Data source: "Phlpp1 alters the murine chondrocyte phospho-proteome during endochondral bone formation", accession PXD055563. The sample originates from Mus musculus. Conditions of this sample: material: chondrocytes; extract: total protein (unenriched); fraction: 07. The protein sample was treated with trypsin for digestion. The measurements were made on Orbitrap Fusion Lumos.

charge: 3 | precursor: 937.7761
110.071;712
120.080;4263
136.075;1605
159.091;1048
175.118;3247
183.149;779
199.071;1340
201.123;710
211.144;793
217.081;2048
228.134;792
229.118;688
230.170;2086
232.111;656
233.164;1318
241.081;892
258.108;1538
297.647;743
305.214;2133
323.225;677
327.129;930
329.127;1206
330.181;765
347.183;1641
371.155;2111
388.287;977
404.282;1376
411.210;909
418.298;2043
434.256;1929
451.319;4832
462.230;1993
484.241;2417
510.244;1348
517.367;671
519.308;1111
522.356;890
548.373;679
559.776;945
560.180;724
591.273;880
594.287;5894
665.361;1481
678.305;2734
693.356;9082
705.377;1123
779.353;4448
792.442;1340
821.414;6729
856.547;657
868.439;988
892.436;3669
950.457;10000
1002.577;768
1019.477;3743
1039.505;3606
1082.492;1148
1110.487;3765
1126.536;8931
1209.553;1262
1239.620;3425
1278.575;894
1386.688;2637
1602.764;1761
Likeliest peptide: [+304.2071]-EC[+57.0215]VQEC[+57.0215]VSEFISFITSEASER (confidence 99%)
PTMs: a TMTpro tag on the N-terminus, carbamidomethylation on C2 and carbamidomethylation on C6; Monoisotopic mass: 2810.3064 Da; Protein match: Nuclear transcription factor Y subunit beta (Nfyb, P63139); Location: 84-104; Organism: Mus musculus; Order not fixed by the main ion series: S8-E9, A18-E20
Fragment assignments: 120.08 (imm. F), 175.12 (y1), 199.07 (int(SE-H2O)), 201.12 (int(IS)), 217.08 (int(SE)), 228.13 (int(VQ)), 258.11 (int(QE)), 305.21 (tag ion), 434.26 (b1), 462.23 (y4), 591.27 (y5), 594.29 (b2), 665.36 (a3), 678.31 (y6), 693.36 (b3), 779.35 (y7), 821.41 (b4), 892.44 (y8), 950.46 (b5), 1039.51 (y9), 1082.49 (a6), 1110.49 (b6), 1126.54 (y10), 1209.55 (b7), 1239.62 (y11), 1278.58 (b8-H2O), 1386.69 (y12), 1602.76 (y14)